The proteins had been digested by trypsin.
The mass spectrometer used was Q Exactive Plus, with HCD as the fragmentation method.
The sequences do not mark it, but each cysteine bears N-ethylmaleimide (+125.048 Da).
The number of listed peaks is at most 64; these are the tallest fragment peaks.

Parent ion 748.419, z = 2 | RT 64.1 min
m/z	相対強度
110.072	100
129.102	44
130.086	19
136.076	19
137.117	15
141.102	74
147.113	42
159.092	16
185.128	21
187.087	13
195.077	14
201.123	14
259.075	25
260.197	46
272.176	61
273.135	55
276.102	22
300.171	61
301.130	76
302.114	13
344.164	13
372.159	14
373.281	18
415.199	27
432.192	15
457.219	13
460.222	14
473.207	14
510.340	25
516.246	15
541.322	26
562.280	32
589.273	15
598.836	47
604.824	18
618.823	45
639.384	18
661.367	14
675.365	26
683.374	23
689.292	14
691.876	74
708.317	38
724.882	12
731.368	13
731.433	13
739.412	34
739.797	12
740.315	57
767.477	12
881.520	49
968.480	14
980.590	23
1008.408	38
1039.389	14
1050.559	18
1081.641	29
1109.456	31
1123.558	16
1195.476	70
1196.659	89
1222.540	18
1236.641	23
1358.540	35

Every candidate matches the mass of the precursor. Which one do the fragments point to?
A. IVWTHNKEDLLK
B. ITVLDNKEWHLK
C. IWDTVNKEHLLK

Choose C, IWDTVNKEHLLK. The b and y ion matches total 9 for A, 6 for B and 21 for C.

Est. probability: 99%
What each peak is: 110.072 imm. H, 129.102 y1-H2O+, 130.086 y1-NH3+, 147.113 y1+, 159.092 imm. W, 201.123 TV internal, 260.197 y2+, 272.176 a2+, 300.171 b2+, 302.114 WD internal, 373.281 y3+, 415.199 b3+, 510.340 y4+, 516.246 b4+, 541.322 y9++, 562.280 b9++, 598.836 y10++, 618.823 b10++, 639.384 y5+, 675.365 b11++, 691.876 y11++, 739.412 prec-H2O++, 767.477 y6+, 881.520 y7+, 968.480 b8-H2O+, 980.590 y8+, 1081.641 y9+, 1123.558 b9+, 1196.659 y10+, 1236.641 b10+